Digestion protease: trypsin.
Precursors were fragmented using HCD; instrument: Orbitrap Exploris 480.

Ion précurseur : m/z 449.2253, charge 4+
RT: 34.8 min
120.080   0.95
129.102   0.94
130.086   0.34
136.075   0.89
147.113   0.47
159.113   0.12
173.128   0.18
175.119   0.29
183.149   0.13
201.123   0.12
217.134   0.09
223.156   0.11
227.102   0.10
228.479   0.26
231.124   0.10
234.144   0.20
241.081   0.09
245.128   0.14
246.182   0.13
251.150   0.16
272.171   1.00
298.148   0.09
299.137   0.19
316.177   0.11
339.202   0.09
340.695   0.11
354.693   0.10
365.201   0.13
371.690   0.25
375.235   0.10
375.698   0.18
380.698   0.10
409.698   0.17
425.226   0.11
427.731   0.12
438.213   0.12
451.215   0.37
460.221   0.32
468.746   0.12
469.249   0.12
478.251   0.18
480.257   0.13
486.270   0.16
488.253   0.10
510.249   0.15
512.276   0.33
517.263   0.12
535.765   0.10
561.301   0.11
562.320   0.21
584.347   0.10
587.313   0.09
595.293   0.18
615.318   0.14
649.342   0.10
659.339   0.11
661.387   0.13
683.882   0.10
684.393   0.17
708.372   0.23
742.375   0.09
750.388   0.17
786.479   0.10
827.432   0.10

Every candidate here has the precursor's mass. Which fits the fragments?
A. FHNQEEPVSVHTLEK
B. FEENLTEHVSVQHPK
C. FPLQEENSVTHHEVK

Answer: C, FPLQEENSVTHHEVK. b and y ions matched in the spectrum: 1 for A, 1 for B and 12 for C.

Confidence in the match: 99%
Annotated peaks:
  147.113 y1 +K
  246.182 y2 +V
  512.276 y4 +HE
  649.342 y5 +H
  750.388 y6 +T
  375.698 y6 2+
  425.226 y7 2+ +V
  468.746 y8 2+ +S
  517.263 y13 3+
  245.128 b2 +FP
  486.270 b4 +LQ
  615.318 b5 +E
  129.102 y1-H2O
  130.086 y1-NH3
  469.249 b4-NH3
  217.134 a2
  339.202 internal PLQ
  120.080 imm F